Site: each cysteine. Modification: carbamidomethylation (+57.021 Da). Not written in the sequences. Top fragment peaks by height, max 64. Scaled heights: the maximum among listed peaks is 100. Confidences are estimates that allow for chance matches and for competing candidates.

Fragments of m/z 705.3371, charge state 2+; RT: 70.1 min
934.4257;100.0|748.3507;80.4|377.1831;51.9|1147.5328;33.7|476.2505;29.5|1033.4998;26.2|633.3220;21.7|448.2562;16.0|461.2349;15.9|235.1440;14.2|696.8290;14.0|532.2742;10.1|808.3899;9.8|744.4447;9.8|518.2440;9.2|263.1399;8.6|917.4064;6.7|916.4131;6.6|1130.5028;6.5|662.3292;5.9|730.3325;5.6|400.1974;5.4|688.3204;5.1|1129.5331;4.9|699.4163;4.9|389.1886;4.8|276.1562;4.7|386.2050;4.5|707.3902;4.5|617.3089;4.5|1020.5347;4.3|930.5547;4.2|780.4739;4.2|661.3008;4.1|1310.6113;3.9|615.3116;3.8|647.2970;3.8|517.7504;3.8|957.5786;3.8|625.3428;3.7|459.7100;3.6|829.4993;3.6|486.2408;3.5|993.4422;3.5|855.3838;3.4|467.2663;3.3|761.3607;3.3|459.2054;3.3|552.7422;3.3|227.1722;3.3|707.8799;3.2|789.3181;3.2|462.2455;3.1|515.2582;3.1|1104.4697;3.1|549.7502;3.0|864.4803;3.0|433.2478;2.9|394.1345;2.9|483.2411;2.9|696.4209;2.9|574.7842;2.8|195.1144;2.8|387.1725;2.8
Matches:
#1 VYNVWDTAGQEK (confidence 0.99)
PTMs: none | Calculated monoisotopic mass: 1408.6623 Da | Intensity explained: 77% | Bonds covered: 9 of 11 | Peptide ends: one end was not made by the enzyme | Order taken from the database: G9-Q10, E11-K12
Explained peaks: 235.1440 [a_2], 263.1399 [b_2], 276.1562 [y_2], 377.1831 [b_3], 386.2050 [y_3-18], 400.1974 [int. NVW], 448.2562 [a_4], 459.2054 [y_8-17(2+)], 459.7100 [y_8-17(2+) M+1], 461.2349 [y_4], 476.2505 [b_4], 532.2742 [y_5], 615.3116 [y_6-18], 633.3220 [y_6], 647.2970 [y_11-17(2+)], 662.3292 [b_5], 696.8290 [precursor-17(2+)], 730.3325 [y_7-18], 748.3507 [y_7], 916.4131 [y_8-18], 917.4064 [y_8-17], 934.4257 [y_8], 1033.4998 [y_9], 1129.5331 [y_10-18], 1130.5028 [y_10-17], 1147.5328 [y_10], 1310.6113 [y_11]

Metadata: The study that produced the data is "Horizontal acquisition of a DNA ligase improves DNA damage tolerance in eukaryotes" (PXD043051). The sample derives from Adineta vaga. For digestion, trypsin was used. Mass spectrometer used: timsTOF Pro.